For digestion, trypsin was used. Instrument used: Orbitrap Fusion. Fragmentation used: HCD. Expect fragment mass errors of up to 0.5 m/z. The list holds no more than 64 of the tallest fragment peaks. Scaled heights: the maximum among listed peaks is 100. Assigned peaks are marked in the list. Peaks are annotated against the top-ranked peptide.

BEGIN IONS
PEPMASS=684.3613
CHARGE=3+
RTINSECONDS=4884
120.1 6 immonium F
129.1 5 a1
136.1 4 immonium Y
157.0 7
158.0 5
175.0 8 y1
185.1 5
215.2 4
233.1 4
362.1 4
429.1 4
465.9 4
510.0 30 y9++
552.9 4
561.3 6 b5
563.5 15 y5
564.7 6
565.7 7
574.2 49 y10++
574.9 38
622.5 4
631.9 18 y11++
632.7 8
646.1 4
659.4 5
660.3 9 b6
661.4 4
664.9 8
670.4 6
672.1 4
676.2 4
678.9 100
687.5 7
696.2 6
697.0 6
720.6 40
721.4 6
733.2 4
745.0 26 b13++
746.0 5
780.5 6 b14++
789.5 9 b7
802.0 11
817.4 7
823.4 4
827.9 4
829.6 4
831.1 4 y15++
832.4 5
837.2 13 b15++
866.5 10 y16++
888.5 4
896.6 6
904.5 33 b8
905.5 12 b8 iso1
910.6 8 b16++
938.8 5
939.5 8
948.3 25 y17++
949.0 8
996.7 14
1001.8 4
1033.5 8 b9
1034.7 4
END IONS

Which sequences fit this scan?
RYAGLVEDEALRDAIFGR
Estimated probability: 0.99
Runners-up: -